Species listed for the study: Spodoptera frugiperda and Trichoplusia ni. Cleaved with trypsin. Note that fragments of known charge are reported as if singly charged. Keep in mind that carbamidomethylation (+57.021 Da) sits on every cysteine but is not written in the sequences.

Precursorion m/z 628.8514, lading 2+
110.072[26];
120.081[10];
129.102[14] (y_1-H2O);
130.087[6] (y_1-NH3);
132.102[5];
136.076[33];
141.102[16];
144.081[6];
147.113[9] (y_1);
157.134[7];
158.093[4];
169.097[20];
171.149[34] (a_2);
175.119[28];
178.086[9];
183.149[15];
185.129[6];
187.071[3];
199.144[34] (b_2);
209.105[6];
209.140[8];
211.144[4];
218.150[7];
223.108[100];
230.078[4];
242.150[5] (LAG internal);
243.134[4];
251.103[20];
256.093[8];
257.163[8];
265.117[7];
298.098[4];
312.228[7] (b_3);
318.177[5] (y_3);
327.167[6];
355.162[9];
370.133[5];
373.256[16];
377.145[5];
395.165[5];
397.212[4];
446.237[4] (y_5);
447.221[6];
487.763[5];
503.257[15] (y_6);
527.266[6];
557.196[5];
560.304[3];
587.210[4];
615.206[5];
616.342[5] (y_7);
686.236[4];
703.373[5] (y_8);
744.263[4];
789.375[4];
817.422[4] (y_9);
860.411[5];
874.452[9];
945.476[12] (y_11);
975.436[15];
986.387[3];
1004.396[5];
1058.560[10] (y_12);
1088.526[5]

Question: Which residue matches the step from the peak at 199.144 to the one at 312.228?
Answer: gap=113.084; residue=leucine or isoleucine (L/I); residue mass=113.084

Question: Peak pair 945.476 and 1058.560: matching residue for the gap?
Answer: Peak-to-peak difference 113.084; matches leucine or isoleucine (L/I), residue mass 113.084.

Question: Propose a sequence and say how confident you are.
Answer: VVLAGNSLGGAGNK, 0.99

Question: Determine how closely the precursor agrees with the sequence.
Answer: Theory gives m/z 628.8515; the error is then -0.2 ppm.

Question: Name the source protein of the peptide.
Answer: SFRICE_017331 (SFRICE_017331, A0A2H1VYE5, Spodoptera frugiperda), residues 500 to 513; it is shared, with other genes numbering 2.

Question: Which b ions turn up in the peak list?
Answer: b2 and b3.

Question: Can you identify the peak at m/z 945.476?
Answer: m/z 945.476: y_11, the last 11 residues (AGNSLGGAGNK), charge 1+.